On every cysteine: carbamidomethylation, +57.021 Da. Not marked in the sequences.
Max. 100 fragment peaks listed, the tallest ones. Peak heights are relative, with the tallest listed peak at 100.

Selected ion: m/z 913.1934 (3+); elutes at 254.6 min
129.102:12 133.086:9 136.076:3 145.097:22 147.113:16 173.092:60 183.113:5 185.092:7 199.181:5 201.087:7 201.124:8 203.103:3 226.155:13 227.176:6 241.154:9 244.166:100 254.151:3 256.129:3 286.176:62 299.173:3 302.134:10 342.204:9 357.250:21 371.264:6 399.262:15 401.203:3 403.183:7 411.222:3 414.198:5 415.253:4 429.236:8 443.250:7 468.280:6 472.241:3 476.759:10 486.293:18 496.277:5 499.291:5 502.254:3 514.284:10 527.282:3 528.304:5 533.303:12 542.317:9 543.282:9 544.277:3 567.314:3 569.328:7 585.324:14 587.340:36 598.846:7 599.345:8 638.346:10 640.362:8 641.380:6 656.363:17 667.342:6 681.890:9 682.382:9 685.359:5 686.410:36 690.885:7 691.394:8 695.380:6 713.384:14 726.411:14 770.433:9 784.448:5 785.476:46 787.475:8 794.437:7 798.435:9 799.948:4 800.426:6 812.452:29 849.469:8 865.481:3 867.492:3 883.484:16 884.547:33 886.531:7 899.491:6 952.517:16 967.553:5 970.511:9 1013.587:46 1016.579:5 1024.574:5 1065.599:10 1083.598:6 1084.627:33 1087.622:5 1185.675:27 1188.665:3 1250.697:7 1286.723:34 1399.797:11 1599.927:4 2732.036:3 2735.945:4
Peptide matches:
1) VRTALLDAAGVASLLTTAEVVVTEIPK	98%
Modified residues: none | Molecular formula: C122H213N31O39 | Error: -1.9 ppm | Share of listed intensity explained: 52% | From protein: 60 kDa heat shock protein, mitochondrial (HSPD1, P10809) | Precursor neutral mass: 2736.558 Da
Annotated peaks:
- 129.102: y1-H2O+
- 147.113: y1+
- 226.155: y2-H2O+
- 244.166: y2+
- 286.176: internal TAL
- 299.173: internal AAGV
- 302.134: internal TAE
- 342.204: internal LLD
- 357.250: y3+
- 399.262: internal TALL
- 401.203: internal TAEV
- 403.183: internal TTAE
- 415.253: internal SLLT
- 429.236: internal VVTE
- 443.250: internal VTEI
- 468.280: y4-H2O+
- 486.293: y4+
- 569.328: y5-H2O+
- 587.340: y5+
- 686.410: y6+
- 785.476: y7+
- 884.547: y8+
- 1013.587: y9+
- 1084.627: y10+
- 1185.675: y11+
- 1286.723: y12+
- 1399.797: y13+
- 1599.927: y15+

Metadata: Species: Homo sapiens. Experimental condition: material: cell line; strain: OVISE. For these spectra the fragmentation method was HCD.